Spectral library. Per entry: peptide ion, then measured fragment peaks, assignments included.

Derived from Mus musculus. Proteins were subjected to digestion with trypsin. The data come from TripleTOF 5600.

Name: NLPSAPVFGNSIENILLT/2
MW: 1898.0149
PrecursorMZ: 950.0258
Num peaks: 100
199.177 11
200.139 10 a2
215.142 10 y2-H2O
227.177 16
228.137 23 b2
233.154 38 y2
238.126 10
239.128 13
325.185 10 b3
328.229 14 y3-H2O
341.217 10
346.231 13 y3
346.245 12
347.241 11
412.213 12 b4
452.246 13
455.265 12 a5
459.333 11
465.244 20 b5-H2O
467.231 12
470.271 13
475.222 10
483.256 24 b5
483.288 24
484.230 12
600.308 13
663.836 15
664.353 17
679.357 18
679.382 25 b7
679.410 23
712.361 12
728.359 13
755.391 11
763.389 19
763.923 12
777.428 26
777.902 66
777.943 22
825.950 12
826.475 24
827.418 16
833.955 12
834.472 60
834.963 20
844.443 17
846.437 23
858.417 11
876.414 13
882.476 16
890.989 81
891.022 40
932.485 15
941.496 19 precursor-NH3++
941.525 34
941.550 16
955.542 10
997.528 12 b10
998.510 17
1043.555 13
1055.533 17
1067.527 11 b11-NH3
1071.553 17
1085.550 13
1184.622 12
1185.671 13
1194.544 12
1196.598 12
1197.607 15 b12
1199.636 14
1214.615 17
1220.671 39 y11
1298.705 18
1299.737 13
1307.666 13
1309.623 13 b13-NH3
1326.624 28
1326.718 19
1328.669 19
1399.748 10 y13-NH3
1417.741 23
1417.781 22
1417.823 20
1440.775 17
1440.802 17
1441.683 18
1441.716 19
1488.834 12
1536.786 14 b15-NH3
1537.764 17
1553.802 19 b15
1554.866 19
1555.767 14
1637.859 16
1654.883 19 y16-NH3
1655.742 12
1667.874 66
1763.038 18
2848.278 100
2850.442 31
Reliability: confident